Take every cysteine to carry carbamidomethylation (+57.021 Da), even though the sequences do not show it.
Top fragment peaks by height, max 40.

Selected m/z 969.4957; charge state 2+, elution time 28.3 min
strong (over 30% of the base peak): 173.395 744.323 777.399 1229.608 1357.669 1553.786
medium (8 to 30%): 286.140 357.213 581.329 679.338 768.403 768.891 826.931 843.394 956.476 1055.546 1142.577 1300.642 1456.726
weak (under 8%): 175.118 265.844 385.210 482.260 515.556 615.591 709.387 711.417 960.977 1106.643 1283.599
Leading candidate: VGEVPVGASSVLVGCSAGHR
Estimated probability: 99%
Mods: only the fixed ones; Molecular formula: C81H136N26O27S; Share of listed intensity explained: 88%; Backbone bonds with an ion: 12 of 19; Species: Ferrimicrobium acidiphilum; Stretches of unproven order: V1-E3, G14-H19
Peak annotations: y1 175.118; b3 286.140; a4 357.213; b4 385.210; b5 482.260; b6 581.329; y14++ 679.338; b8 709.387; y7 744.323; y16-H2O++ 768.403; y16-NH3++ 768.891; y16++ 777.399; y17++ 826.931; y8 843.394; y9 956.476; precursor-NH3++ 960.977; y10 1055.546; y11 1142.577; y12 1229.608; y13 1300.642; y14 1357.669; y15 1456.726; y16 1553.786

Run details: This one is from Ferrimicrobium acidiphilum DSM 19497. Recorded for this sample: run type: fraction series; strain: DSM 19497; material: cells; fraction: basic reverse phase fraction 10. For digestion, trypsin was used. MS2 spectra: HCD, acquired on Orbitrap Fusion.